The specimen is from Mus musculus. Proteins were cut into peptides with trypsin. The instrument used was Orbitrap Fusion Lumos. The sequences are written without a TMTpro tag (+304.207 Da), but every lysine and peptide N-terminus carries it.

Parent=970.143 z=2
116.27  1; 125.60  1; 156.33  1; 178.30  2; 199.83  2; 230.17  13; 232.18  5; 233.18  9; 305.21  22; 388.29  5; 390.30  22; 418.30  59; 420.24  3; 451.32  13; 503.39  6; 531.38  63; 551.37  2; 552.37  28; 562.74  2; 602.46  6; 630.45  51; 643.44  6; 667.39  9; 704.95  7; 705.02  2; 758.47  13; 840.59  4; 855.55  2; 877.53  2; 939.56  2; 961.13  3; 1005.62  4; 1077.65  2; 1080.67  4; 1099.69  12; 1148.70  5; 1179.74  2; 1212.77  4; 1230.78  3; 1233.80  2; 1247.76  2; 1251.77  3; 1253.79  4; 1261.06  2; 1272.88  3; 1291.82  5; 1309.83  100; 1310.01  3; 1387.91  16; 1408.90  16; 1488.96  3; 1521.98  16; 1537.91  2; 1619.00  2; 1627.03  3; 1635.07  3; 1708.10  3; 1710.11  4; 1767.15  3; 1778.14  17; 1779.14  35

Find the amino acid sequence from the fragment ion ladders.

The neutral mass of the precursor (m/z 970.143, 2+) is 1938.271 Da.

y ladder as read from the C-terminus, with water plus a proton (19.018) as the base:
y1 451.32: +432.30 = K(+304.21)
y2 552.37: +101.05 = T
y3 667.39: +115.02 = D
y4 1099.69: +432.30 = K(+304.21)
y5 1212.77: +113.08 = L/I
y6 1309.83: +97.06 = P
y7 1408.90: +99.07 = V
y8 1521.98: +113.08 = L/I
Delta (MH+ - last y): 417.30 = L/I with the terminal +304.21

b ladder from the N-terminus, baseline proton = 1.007:
b1 418.30: +417.29 = L/I with the terminal +304.21
b2 531.38: +113.08 = L/I
b3 630.45: +99.07 = V
b5 840.59: +210.14 = a mass that would fit L/I + P
b6 1272.88: +432.29 = K(+304.21)
b7 1387.91: +115.03 = D
b8 1488.96: +101.05 = T
Interval from the last b ion to the full peptide (MH+ less H2O): 432.31 = K(+304.21)

The assignment is IIVPLKDTK, and calculation gives its mass as 1938.270 Da. Caveat: nothing in these steps tells L from I.

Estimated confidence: 0.99
Peaks accounted for: 305.21 (intact tag), 390.30 (a1), 418.30 (b1), 451.32 (y1), 503.39 (a2), 531.38 (b2), 552.37 (y2), 602.46 (a3), 630.45 (b3), 643.44 (int PLK), 667.39 (y3), 704.95 (y7(2+)), 758.47 (int PLKD), 840.59 (b5), 961.13 (parent-18(2+)), 1099.69 (y4), 1212.77 (y5), 1272.88 (b6), 1291.82 (y6-18), 1309.83 (y6), 1387.91 (b7), 1408.90 (y7), 1488.96 (b8), 1521.98 (y8)